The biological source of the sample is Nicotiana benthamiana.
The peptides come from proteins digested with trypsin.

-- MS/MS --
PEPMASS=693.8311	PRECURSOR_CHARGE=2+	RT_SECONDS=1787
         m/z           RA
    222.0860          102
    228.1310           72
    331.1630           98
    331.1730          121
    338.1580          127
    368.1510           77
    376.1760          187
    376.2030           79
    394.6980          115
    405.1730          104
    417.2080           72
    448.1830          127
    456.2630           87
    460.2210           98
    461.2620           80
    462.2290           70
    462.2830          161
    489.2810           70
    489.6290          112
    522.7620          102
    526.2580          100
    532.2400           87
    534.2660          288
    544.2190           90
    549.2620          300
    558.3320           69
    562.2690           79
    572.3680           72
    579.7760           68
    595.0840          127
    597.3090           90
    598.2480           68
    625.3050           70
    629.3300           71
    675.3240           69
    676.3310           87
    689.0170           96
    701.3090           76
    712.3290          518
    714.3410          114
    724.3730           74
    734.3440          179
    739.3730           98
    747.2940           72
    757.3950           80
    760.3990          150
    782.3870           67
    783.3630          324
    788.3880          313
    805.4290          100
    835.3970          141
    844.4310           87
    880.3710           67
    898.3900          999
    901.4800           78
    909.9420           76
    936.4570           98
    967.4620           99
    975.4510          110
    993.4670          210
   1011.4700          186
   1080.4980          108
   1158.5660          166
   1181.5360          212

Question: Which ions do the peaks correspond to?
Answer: 898.3900 = y8, 712.3290 = y6, 783.3630 = y7, 549.2620 = y5, 993.4670 = y9-H2O, 1011.4700 = y9, 532.2400 = y5-NH3, 462.2290 = y4, 675.3240 = b6, 579.7760 = y10++, 880.3710 = y8-H2O

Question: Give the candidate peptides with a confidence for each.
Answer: LDFIDAYSAESR
Estimated confidence: 99%
Other possibilities: n/a